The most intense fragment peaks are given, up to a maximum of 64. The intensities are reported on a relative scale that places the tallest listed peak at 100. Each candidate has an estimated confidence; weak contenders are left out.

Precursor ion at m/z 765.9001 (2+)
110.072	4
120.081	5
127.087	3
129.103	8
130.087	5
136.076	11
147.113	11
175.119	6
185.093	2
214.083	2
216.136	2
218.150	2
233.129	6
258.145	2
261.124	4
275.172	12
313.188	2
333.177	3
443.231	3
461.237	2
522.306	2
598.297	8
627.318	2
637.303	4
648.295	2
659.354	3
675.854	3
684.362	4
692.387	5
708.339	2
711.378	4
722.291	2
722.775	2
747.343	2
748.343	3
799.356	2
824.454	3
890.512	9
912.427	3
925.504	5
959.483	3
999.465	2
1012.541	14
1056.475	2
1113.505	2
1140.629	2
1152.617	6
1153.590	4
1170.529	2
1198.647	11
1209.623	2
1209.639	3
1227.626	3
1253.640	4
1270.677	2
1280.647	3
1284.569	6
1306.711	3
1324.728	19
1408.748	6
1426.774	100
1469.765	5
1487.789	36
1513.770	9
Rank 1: [Carbamyl]-YPSKSTLIHQGEK
Probability: 0.65
Alternative assignments: YPSK[Carbamyl]STLIHQGEK (confidence 0.20)
From protein: Catabolite activator protein (crp, A0A094XFJ0); Species: Enterobacter cloacae
Fragment annotation (first sequence):
110.072,immonium H
129.103,y1-H2O
130.087,y1-NH3
136.076,immonium Y
147.113,y1
258.145,y2-H2O
313.188,int(PSK)
333.177,y3
443.231,y4-H2O
461.237,y4
598.297,y5
711.378,y6
824.454,y7
925.504,y8
1012.541,y9
1140.629,y10
1209.639,y11-H2O
1306.711,y12-H2O
1324.728,y12

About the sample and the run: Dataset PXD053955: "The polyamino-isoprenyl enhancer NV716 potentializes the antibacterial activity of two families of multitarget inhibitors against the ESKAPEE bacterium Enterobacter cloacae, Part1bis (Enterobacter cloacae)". Organism: Enterobacter cloacae. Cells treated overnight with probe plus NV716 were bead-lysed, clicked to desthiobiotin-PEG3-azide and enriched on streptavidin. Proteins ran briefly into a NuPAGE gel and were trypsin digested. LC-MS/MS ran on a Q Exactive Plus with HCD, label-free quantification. Conditions of this sample: strain: ATCC 23355; material: cell lysate; extract: streptavidin enrichment of click-labelled proteins. The digest was prepared with trypsin. These spectra were measured on Q Exactive Plus. Peaks come from MaxQuant's processed lists, in which most multiply charged fragments are given as 1+.